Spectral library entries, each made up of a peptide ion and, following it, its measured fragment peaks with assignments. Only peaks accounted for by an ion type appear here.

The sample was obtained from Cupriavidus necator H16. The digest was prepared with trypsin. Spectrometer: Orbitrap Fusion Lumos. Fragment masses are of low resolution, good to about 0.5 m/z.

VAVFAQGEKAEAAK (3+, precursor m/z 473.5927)
120.0, 3733 <immonium F>
129.1, 3345 <y1-H2O>
143.0, 10000 <a2>
147.0, 2477 <y1>
171.0, 8105 <b2>
272.0, 2744 <y3-NH3>
418.0, 2100 <y4>
501.8, 5293 <y10^2+>
575.2, 9824 <y11^2+>
624.7, 3711 <y12^2+>
660.2, 3960 <y13^2+>
803.3, 4116 <y8>
931.3, 4126 <y9>
1002.4, 3960 <y10>
1003.4, 2162 <y10 13C>
P(correct): 0.99